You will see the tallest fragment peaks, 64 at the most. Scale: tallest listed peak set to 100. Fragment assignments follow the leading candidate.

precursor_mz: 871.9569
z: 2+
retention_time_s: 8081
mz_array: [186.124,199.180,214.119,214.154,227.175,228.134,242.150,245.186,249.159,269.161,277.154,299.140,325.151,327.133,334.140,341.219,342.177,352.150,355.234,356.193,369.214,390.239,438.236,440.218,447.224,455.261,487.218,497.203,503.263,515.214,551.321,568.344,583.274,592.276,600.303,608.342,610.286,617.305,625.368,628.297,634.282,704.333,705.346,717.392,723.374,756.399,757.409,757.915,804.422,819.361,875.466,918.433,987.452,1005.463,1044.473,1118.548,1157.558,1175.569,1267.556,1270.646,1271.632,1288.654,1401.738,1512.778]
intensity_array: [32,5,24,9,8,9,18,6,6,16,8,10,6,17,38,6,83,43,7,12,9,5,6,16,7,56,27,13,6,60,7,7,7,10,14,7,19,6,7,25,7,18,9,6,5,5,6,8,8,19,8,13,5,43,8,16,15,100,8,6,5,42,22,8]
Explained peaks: 186.124 (a2), 199.180 (internal-LI-CO), 214.119 (b2), 214.154 (internal-QL-CO), 227.175 (internal-LI), 228.134 (internal-VQ), 242.150 (internal-QL), 269.161 (y2), 325.151 (b3-NH3), 341.219 (internal-VQL), 342.177 (b3), 355.234 (internal-QLI), 356.193 (y3), 438.236 (b4-NH3), 455.261 (b4), 503.263 (y4), 551.321 (b5-NH3), 568.344 (b5), 608.342 (b6-NH3), 617.305 (y5), 625.368 (b6), 704.333 (y6), 756.399 (y14-H2O(2+)), 819.361 (y7), 918.433 (y8), 987.452 (y9-H2O), 1005.463 (y9), 1118.548 (y10), 1157.558 (y11-H2O), 1175.569 (y11), 1270.646 (y12-H2O), 1271.632 (y12-NH3), 1288.654 (y12), 1401.738 (y13), 1512.778 (y14-NH3)
Peptide: NVQLIGLSVDSNFSHI (near certain, 99%)
Mods: none; Formula: C77H123N21O25; Theoretical neutral mass: 1741.8999 Da; Precursor mass error: -0.4 ppm; Cleavages seen: 13 of 15; Species: Aquifex aeolicus; Precursor neutral mass: 1741.899 Da; Specificity: one end was not made by the enzyme

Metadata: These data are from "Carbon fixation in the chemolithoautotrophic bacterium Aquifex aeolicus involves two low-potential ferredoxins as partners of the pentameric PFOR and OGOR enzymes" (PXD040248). Sample: Aquifex aeolicus. Sample details: strain: VF5; material: cells; medium: SME mineral medium with thiosulfate under H2/CO2; time: late exponential phase; extract: total protein extract (5% SDS), S-Trap digestion. Proteins were proteolysed with trypsin. Measured on Q Exactive (HCD).